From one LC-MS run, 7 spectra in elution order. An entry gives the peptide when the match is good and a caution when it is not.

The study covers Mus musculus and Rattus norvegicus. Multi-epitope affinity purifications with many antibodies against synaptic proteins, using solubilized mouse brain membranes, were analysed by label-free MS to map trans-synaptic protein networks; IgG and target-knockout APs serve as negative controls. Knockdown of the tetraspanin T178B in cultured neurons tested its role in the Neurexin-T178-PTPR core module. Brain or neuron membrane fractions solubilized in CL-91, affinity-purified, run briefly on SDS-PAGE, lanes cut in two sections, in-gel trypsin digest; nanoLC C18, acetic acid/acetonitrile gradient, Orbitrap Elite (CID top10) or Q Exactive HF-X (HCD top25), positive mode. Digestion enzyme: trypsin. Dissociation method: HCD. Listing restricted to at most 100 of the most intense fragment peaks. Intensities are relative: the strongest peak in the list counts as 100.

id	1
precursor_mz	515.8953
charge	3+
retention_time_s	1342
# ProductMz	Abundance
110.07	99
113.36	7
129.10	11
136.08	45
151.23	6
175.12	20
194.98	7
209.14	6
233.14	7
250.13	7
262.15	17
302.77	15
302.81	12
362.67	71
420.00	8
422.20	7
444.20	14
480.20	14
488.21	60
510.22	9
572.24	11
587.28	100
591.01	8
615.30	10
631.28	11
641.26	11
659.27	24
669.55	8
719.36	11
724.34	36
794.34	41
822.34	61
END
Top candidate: NRDEGSYHVD[-18.0106]ESR [possible] / NRDEGSYHVDE[-18.0106]SR [unlikely]
Same sequence; the site is what is uncertain.
Explained peaks, assuming the first: 587.28: y5 | 110.07: H immonium | 362.67: y6^2 | 822.34: b7 | 488.21: y4 | 136.08: Y immonium | 794.34: a7 | 724.34: y6 | 659.27: b6 | 175.12: y1 | 262.15: y2 | 480.20: b8^2 | 444.20: y7^2 | 572.24: b5 | 631.28: a6 | 641.26: b6-18 | 510.22: precursor-17^3

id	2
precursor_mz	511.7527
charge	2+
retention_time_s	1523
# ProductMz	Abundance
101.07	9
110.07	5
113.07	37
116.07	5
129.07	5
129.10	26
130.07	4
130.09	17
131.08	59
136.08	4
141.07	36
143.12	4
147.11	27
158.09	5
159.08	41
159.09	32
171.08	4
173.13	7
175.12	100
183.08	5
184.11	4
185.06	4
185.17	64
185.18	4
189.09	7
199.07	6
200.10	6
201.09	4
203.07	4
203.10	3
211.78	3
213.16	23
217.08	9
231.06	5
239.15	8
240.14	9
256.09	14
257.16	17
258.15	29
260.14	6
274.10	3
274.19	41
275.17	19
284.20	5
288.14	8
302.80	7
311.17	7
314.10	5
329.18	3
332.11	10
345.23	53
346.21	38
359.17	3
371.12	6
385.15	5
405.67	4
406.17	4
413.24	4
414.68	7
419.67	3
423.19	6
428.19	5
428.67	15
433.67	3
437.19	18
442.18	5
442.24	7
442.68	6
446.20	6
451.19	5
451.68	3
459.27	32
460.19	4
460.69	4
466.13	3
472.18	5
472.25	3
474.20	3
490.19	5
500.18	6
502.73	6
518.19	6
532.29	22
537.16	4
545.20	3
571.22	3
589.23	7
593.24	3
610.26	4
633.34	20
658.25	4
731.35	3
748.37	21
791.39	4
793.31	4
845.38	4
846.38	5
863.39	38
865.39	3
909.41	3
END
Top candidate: IVAEC[+47.9847]NAVR [probable]
Calculated mass: 1021.4862 Da | Precursor error: +4.5 ppm
Explained peaks: 175.12: y1 | 185.17: a2 | 345.23: y3 | 274.19: y2 | 459.27: y4 | 213.16: b2 | 257.16: y2-17 | 442.24: y4-17 | 446.20: y8-18^2 | 158.09: y1-17 | 284.20: b3 | 793.31: y7-17 | 405.67: y7^2 | 610.26: y5 | 413.24: b4 | 466.13: AEC[+47.9847]N internal | 909.41: y8 | 593.24: y5-17

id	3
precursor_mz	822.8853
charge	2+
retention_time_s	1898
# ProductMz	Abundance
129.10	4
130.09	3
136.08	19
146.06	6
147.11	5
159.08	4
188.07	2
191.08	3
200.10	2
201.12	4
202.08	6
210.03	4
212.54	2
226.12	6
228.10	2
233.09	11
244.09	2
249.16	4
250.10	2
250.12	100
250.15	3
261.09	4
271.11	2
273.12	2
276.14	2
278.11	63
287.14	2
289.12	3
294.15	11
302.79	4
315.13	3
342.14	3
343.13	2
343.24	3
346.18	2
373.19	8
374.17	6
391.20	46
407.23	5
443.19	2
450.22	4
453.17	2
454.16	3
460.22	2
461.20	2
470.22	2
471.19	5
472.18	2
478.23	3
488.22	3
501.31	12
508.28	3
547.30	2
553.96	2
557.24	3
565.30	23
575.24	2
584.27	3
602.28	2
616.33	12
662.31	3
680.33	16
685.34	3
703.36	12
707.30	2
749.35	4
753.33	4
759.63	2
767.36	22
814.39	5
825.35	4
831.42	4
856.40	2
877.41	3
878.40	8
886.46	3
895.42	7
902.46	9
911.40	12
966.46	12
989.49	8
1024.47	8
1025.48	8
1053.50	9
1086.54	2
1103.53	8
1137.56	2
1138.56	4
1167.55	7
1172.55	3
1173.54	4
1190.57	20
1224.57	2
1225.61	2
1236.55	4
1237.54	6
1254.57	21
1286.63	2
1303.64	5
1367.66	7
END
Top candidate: NYISNSAQSN[+0.9840]GTLM[+15.9949]K [confident]
Calculated mass: 1643.7461 Da | Precursor error: +6.0 ppm
Explained peaks: 250.12: a2 | 278.11: b2 | 391.20: b3 | 565.30: y5 | 767.36: y7 | 1254.57: y12 | 1190.57: y12-64 | 136.08: Y immonium | 680.33: y6 | 616.33: y6-64 | 966.46: y9 | 703.36: y7-64 | 501.31: y5-64 | 294.15: y2 | 902.46: y9-64 | 1053.50: y10 | 989.49: y10-64 | 878.40: b8 | 373.19: b3-18 | 895.42: y8 | 1167.55: y11 | 1367.66: y13 | 374.17: b3-17 | 202.08: SN internal | 1237.54: y12-17 | 407.23: y3 | 147.11: y1 | 831.42: y8-64 | 1236.55: y12-18 | 129.10: y1-18 | 159.08: SA internal | 749.35: y7-18 | 261.09: b2-17 | 201.12: IS internal | 508.28: y4 | 289.12: SNS internal | 343.24: y3-64 | 130.09: y1-17 | 584.27: y11^2 | 877.41: y8-18 | 478.23: b4 | 271.11: SNS-18 internal | 575.24: b5-17 | 460.22: b4-18 | 273.12: NSA internal | 547.30: y5-18 | 200.10: AQ internal | 461.20: b4-17 | 287.14: SAQ internal | 276.14: y2-18

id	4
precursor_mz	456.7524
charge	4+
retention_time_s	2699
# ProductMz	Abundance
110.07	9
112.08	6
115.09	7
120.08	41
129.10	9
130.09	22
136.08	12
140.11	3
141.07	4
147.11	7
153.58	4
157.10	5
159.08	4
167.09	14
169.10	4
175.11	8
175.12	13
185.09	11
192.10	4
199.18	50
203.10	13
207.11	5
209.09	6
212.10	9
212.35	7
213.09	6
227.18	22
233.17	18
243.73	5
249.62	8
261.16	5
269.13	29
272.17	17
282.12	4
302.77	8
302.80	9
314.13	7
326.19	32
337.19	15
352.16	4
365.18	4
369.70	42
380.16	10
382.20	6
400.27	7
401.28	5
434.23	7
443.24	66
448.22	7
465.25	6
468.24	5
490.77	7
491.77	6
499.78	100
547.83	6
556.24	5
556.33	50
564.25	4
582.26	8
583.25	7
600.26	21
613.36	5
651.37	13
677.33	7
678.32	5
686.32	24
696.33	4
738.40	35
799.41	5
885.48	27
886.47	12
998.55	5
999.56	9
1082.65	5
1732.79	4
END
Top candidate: TTEPNGLILFSH[+57.0215]GKPR [likely] / TTEPNGLILFSHGK[+57.0215]PR [unlikely]
Same sequence; the site is what is uncertain.
Explained peaks, assuming the first: 499.78: y8^2 | 443.24: y7^2 | 199.18: LI-28 internal | 556.33: y9^2 | 369.70: y6^2 | 120.08: F immonium | 738.40: y6 | 326.19: y5^2 | 269.13: PNG internal | 885.48: y7 | 227.18: LI internal | 600.26: b6 | 233.17: LF-28 internal | 272.17: y2 | 203.10: b2 | 175.12: y1 | 651.37: y5 | 185.09: b2-18 | 212.10: PN internal | 110.07: H immonium | 175.11: a2 | 582.26: b6-18 | 434.23: y7-18^2 | 314.13: b3-18 | 400.27: y3 | 490.77: y8-18^2 | 583.25: b6-17 | 261.16: LF internal | 998.55: y8 | 282.12: SH[+57.0215] internal | 696.33: b7-17

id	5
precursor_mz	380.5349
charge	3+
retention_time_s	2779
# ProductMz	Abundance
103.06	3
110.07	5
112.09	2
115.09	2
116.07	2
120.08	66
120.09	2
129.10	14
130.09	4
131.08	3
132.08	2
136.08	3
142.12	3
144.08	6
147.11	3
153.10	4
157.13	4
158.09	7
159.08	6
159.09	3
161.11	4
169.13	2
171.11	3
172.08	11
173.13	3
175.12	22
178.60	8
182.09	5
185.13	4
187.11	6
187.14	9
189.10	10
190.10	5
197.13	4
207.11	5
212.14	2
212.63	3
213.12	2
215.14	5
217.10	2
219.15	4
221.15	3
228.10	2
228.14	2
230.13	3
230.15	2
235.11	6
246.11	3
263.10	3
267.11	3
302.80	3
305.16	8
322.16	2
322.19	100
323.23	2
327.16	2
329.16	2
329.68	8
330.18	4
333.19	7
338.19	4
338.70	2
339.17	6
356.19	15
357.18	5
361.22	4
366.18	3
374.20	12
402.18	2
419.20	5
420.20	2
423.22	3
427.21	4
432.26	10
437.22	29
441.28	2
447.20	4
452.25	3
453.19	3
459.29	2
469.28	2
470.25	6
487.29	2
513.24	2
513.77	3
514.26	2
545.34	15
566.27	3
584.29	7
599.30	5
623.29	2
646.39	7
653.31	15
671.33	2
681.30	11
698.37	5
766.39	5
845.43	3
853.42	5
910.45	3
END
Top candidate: KTGSIS[-18.0106]FDFR [likely] / KTGSISFD[-18.0106]FR [unlikely]
Same sequence; the site is what is uncertain.
Explained peaks, assuming the first: 322.19: y2 | 120.08: F immonium | 437.22: y3 | 175.12: y1 | 653.31: y5 | 356.19: b4-18 | 374.20: b4 | 189.10: S[-18.0106]F-28 internal | 178.60: b4-18^2 | 305.16: y2-17 | 584.29: y4 | 158.09: y1-17 | 159.08: TG internal | 235.11: FD-28 internal | 419.20: y3-18 | 853.42: y7 | 766.39: y6 | 357.18: b4-17 | 427.21: y7^2 | 330.18: IS[-18.0106]F internal | 566.27: y4-18 | 246.11: TGS internal | 263.10: FD internal | 131.08: TG-28 internal | 910.45: y8 | 112.09: R-17 immonium | 459.29: a5 | 217.10: S[-18.0106]F internal | 487.29: b5 | 420.20: y3-17 | 230.15: b2 | 469.28: b5-18 | 228.10: TGS-18 internal | 212.14: b2-18 | 213.12: b2-17

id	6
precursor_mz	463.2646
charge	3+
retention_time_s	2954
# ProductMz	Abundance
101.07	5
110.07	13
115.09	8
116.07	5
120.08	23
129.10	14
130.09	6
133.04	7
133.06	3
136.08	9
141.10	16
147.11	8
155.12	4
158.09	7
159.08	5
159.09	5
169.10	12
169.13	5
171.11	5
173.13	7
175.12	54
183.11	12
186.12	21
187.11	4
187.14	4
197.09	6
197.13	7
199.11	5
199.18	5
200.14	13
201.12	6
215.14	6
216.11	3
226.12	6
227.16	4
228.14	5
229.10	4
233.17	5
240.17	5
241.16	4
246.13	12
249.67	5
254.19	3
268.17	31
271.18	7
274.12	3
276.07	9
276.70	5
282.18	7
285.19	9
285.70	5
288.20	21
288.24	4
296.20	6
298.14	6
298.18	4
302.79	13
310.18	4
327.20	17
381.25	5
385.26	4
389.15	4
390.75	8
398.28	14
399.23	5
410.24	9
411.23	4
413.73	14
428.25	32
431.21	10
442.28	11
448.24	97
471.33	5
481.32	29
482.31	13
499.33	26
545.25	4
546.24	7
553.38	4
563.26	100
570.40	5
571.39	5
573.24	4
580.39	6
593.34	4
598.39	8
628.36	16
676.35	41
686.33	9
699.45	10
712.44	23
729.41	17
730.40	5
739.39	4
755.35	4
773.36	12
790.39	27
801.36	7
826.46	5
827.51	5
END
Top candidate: [+57.0215]-VKLTVNLDC[+57.0215]IR [possible] / VK[+57.0215]LTVNLDC[+57.0215]IR [unlikely]
Same sequence; the site is what is uncertain.
Explained peaks, assuming the first: 563.26: y4 | 448.24: y3 | 175.12: y1 | 676.35: y5 | 428.25: LTVN internal | 268.17: b2-17 | 481.32: b4-18 | 790.39: y6 | 499.33: b4 | 712.44: b6 | 288.20: y2 | 327.20: VNL internal | 129.10: a1 | 398.28: b3 | 200.14: NL-28 internal | 183.11: TV-18 internal | 773.36: y6-17 | 246.13: C[+57.0215]I-28 internal | 431.21: y3-17 | 285.19: b2 | 276.07: DC[+57.0215] internal | 598.39: b5 | 158.09: y1-17 | 546.24: y4-17 | 271.18: y2-17 | 173.13: TV-28 internal | 133.04: C(cam) immonium | 197.13: LT-18 internal | 580.39: b5-18 | 215.14: LT internal | 201.12: TV internal | 570.40: a5 | 471.33: a4 | 381.25: b3-17 | 228.14: NL internal | 187.14: LT-28 internal | 545.25: y4-18 | 241.16: b4-18^2 | 389.15: LDC[+57.0215] internal | 274.12: C[+57.0215]I internal | 216.11: y3-17^2

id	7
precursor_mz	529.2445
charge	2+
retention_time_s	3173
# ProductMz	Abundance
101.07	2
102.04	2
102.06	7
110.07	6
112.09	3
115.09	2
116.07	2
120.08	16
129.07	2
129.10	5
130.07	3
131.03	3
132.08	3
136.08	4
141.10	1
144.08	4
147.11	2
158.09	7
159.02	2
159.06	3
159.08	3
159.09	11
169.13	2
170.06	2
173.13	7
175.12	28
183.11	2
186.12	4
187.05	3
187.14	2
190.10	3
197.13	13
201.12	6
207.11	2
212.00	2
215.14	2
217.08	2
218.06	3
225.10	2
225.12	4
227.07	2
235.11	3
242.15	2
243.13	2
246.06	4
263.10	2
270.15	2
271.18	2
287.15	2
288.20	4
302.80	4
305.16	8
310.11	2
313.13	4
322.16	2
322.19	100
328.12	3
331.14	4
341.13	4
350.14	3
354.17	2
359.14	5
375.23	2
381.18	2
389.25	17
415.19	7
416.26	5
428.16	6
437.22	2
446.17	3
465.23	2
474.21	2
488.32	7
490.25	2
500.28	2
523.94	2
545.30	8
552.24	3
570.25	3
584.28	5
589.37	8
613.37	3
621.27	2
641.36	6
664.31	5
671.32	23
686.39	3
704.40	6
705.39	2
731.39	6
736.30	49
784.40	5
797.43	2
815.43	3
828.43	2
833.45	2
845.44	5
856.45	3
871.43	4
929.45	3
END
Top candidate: not identified